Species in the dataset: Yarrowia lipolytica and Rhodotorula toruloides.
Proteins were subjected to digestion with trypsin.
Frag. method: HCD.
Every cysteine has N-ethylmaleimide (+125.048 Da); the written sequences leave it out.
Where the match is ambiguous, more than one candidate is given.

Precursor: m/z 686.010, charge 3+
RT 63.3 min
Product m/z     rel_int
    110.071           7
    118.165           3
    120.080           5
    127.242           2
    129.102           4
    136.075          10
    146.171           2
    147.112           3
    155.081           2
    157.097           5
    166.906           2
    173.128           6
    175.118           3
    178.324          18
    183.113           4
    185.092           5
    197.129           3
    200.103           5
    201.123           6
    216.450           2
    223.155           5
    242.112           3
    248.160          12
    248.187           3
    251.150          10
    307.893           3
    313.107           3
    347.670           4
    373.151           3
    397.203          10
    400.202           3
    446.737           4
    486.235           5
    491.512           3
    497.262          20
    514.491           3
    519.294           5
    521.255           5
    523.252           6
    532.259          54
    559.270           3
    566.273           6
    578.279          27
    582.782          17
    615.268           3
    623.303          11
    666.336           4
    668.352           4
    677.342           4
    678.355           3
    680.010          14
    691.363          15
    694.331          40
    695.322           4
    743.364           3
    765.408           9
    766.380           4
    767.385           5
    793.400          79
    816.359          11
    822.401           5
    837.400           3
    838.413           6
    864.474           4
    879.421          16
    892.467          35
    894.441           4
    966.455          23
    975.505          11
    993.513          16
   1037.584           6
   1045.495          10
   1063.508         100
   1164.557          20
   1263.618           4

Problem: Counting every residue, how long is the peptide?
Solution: The peptide is 20 residues long.

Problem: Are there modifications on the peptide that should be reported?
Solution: No, there is none to report.

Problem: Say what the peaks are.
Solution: 147.112 y1, 248.160 y2, 521.255 y5, 578.279 y6, 691.363 y7, 822.401 y8, 879.421 y9, 966.455 y10, 1063.508 y11, 532.259 y11 2+, 1164.557 y12, 582.782 y12 2+, 1263.618 y13, 251.150 b2, 566.273 b4, 694.331 b6, 347.670 b6 2+, 793.400 b7, 397.203 b7 2+, 892.467 b8, 446.737 b8 2+, 993.513 b9, 497.262 b9 2+, 129.102 y1-H2O, 1045.495 y11-H2O, 523.252 y11-H2O 2+, 894.441 y18-H2O 2+, 975.505 b9-H2O, 838.413 b17-H2O 2+, 223.155 a2, 666.336 a6, 765.408 a7, 864.474 a8, 680.010 precursor-H2O 3+, 157.097 int. PS-CO, 173.128 int. VT-CO, 183.113 int. VT-H2O, 185.092 int. PS, 201.123 int. VT, 242.112 int. PSG, 373.151 int. WEG, 486.235 int. IWEG, 110.071 imm(H)

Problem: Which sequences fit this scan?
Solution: HIWEGAVVTPSGMIGGTDTK
Posterior probability: 99%
Not ruled out: none close

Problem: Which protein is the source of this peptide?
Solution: FGENESH: predicted gene_3.98 protein (FGENESH: predicted gene_3.98, A0A0K3CF28, Rhodotorula toruloides), residues 490 to 509 (shared; other genes: 2).

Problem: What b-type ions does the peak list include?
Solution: b2, b4, b6, b7, b8 and b9.